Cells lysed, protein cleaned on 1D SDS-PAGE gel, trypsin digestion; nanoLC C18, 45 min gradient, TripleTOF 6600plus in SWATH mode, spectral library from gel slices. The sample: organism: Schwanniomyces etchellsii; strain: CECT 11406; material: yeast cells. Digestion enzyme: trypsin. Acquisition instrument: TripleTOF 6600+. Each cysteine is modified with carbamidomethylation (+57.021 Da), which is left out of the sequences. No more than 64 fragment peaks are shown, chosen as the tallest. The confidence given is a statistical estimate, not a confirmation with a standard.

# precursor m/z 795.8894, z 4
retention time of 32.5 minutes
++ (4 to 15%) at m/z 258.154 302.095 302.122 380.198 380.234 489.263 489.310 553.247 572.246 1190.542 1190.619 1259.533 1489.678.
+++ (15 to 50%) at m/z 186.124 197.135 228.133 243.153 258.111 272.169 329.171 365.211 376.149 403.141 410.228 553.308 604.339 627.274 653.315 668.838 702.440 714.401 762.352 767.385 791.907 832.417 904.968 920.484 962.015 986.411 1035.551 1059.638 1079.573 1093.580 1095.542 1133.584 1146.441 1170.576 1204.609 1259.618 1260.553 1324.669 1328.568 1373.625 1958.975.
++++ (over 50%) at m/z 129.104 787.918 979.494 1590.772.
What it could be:
* DEGLHTDFACLLFSHLQNRPDPEIVEK (0.90)
Chemical formula: C140H214N38O45S
Calculated monoisotopic mass: 3179.5346 Da
Mass error: -1.9 ppm
Matched intensity: 28%
Bond coverage: 10 of 26
Measured neutral mass: 3179.528 Da
Order not shown by the fragments: D1-E2, L4-F8, F13-S14, H15-L16, Q17-D21, P22-K27
Peak labels: 302.095 (b3), 714.401 (y6), 787.918 (y13^2+), 904.968 (y15^2+), 979.494 (y25^3+), 986.411 (b9), 1133.584 (y19^2+), 1146.441 (b10), 1259.533 (b11), 1324.669 (y11), 1590.772 (prec^2+)